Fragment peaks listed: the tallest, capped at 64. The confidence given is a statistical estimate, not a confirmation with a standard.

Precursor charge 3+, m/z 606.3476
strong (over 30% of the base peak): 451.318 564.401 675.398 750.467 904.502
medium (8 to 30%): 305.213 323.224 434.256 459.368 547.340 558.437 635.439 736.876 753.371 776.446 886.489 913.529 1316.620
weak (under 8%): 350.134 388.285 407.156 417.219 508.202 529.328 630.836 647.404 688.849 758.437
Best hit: [TMTpro]-ELQTQYDALK[TMTpro] (firm, 99%)
Modified residues: a TMTpro tag on the N-terminus and a TMTpro tag on K10
Precursor error: -1.0 ppm
Share of listed intensity explained: 79%
Bonds covered: 9 of 9
From protein: Unconventional myosin-XVIIIa (MYO18A, Q92614)
Residues: 1328-1337
Protein's organism: Homo sapiens
Measured neutral mass: 1816.021 Da
Stretches of unproven order: none
Peak identities: 305.213 intact tag; 350.134 int. YDA; 407.156 int. QYD; 434.256 b1; 451.318 y1; 508.202 int. TQYD; 529.328 b2-H2O; 547.340 b2; 564.401 y2; 635.439 y3; 647.404 a3; 675.398 b3; 750.467 y4; 758.437 b4-H2O; 776.446 b4; 886.489 b5-H2O; 904.502 b5; 913.529 y5

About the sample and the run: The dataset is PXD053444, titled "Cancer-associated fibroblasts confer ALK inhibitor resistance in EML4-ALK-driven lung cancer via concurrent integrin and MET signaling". Biological source: Homo sapiens. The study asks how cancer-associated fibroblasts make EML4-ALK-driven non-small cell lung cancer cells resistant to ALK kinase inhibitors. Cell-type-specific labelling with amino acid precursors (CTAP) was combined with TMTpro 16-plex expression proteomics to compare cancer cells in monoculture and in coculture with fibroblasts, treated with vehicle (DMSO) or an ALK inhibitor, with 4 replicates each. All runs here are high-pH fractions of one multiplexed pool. The sample: run type: fraction series; extract: whole proteome (no phospho-enrichment); tmt channels: vehicle (DMSO) or ALK inhibitor (AL1), monoculture or coculture with fibroblasts, 4 replicates each; fraction: 12. The proteins were cleaved with trypsin. The mass spectrometer was Q Exactive.